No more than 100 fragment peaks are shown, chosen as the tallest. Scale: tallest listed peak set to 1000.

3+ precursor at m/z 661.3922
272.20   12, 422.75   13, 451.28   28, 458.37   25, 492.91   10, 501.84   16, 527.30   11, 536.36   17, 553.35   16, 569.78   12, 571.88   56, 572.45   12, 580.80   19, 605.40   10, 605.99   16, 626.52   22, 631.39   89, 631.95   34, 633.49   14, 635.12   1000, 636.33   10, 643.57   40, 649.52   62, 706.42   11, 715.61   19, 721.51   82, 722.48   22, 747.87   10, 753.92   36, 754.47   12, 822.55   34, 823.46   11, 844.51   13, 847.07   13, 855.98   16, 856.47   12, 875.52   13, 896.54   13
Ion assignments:
721.51  y7
822.55  y8 +T
458.37  b6^2+
631.39  b10^2+
571.88  b9-H2O^2+
722.48  y7 M+1
823.46  y8 M+1
Top hit: (+304.21)-LLAIEASSATPAPALPR
How sure: 0.90
Mods: a TMTpro tag on the N-terminus; Calculated monoisotopic mass: 1981.1533 Da; Precursor mass error: +0.8 ppm; Matched intensity: 17%; Backbone bonds with an ion: 3 of 16; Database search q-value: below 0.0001; Measured neutral mass: 1981.155 Da; Residues the ladder does not order: L1-A6, S7-A9, P11-R17

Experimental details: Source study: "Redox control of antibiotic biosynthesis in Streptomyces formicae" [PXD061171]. Sample species: Streptomyces formicae. Enzymatic digestion was performed using trypsin. Instrument = Orbitrap Eclipse; fragmentation = CID. The fragment scans are low resolution (about ±0.5 m/z).